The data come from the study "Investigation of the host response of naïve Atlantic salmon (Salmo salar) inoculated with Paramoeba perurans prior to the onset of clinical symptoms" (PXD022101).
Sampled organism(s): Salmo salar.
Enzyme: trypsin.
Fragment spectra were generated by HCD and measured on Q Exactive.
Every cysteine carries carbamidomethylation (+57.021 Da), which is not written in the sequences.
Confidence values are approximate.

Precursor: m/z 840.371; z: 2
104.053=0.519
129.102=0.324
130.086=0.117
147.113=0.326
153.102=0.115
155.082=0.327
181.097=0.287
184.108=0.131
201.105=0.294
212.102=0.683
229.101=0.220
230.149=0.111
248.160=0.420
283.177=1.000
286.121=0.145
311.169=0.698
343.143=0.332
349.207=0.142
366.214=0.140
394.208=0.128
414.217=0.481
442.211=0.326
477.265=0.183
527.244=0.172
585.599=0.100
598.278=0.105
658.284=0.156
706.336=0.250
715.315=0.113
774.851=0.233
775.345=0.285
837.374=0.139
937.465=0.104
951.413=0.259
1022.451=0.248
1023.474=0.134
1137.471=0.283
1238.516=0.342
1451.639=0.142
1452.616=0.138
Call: MPGGVTDANMNDQTTK
ID confidence: 99%
Formula: C66H110N20O27S2
Theoretical neutral mass: 1678.7291 Da
Cleavages seen: 14 of 15
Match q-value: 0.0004
Termini: one end was not made by the enzyme
Order not fixed by the main ion series: N11-D12
Assignments:
104.053=0.519 <M immonium>
129.102=0.324 <y1-18>
130.086=0.117 <y1-17>
147.113=0.326 <y1>
153.102=0.115 <?>
155.082=0.327 <internal PG>
181.097=0.287 <?>
184.108=0.131 <?>
201.105=0.294 <a2>
212.102=0.683 <internal PGG>
229.101=0.220 <b2>
230.149=0.111 <y2-18>
248.160=0.420 <y2>
283.177=1.000 <?>
286.121=0.145 <b3>
311.169=0.698 <internal PGGV>
343.143=0.332 <b4>
349.207=0.142 <y3>
366.214=0.140 <?>
394.208=0.128 <?>
414.217=0.481 <a5>
442.211=0.326 <b5>
477.265=0.183 <y4>
527.244=0.172 <internal PGGVTD>
585.599=0.100 <?>
598.278=0.105 <?>
658.284=0.156 <b7>
706.336=0.250 <y6>
715.315=0.113 <?>
774.851=0.233 <y15^2>
775.345=0.285 <?>
837.374=0.139 <y7>
937.465=0.104 <?>
951.413=0.259 <y8>
1022.451=0.248 <y9>
1023.474=0.134 <?>
1137.471=0.283 <y10>
1238.516=0.342 <y11>
1451.639=0.142 <y14>
1452.616=0.138 <?>